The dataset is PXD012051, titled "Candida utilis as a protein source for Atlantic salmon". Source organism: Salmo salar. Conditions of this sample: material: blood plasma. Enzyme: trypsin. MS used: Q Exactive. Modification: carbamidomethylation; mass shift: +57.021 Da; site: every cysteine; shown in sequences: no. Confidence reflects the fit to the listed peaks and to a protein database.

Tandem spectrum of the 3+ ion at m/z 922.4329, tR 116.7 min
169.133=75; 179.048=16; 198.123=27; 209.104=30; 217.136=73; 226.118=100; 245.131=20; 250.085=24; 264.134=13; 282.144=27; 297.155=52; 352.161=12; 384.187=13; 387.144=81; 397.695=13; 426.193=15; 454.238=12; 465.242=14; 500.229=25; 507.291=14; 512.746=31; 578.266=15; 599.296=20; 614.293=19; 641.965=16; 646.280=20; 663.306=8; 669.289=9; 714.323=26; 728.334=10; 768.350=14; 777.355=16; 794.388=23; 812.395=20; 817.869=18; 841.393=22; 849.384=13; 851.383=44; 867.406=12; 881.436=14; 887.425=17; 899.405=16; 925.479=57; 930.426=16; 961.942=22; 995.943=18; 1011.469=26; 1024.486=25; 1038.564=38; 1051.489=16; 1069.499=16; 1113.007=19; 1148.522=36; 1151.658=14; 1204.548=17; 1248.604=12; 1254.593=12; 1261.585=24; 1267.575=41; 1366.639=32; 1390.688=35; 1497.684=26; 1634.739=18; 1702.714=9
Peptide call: IMPQASFDQLHMVSETVHDVLHAC (very high)
Formula: C119H185N33O37S3
Monoisotopic mass: 2764.2771 Da
Intensity explained: 46%
Bonds covered: 17 of 23
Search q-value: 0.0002
Measured neutral mass: 2764.277 Da
Peptide ends: one end was not made by the enzyme
Residues whose order the peaks leave open: I1-M2, P3-Q4, D8-L10, S14-E15, T16-V17
What each peak is: 179.048 is y1; 217.136 is a2; 245.131 is b2; 250.085 is y2; 297.155 is internal-PQA; 352.161 is internal-VHD; 384.187 is internal-PQAS; 387.144 is y3; 426.193 is y7^2; 465.242 is internal-HDVL; 500.229 is y4; 599.296 is y5; 646.280 is internal-PQASFD; 714.323 is y6; 817.869 is y14^2; 849.384 is b15-NH3^2; 851.383 is y7; 899.405 is b16-H2O^2; 995.943 is y17^2; 1051.489 is y9; 1069.499 is y18^2; 1113.007 is y19^2; 1148.522 is y20^2; 1267.575 is y11; 1366.639 is y12; 1497.684 is y13; 1634.739 is y14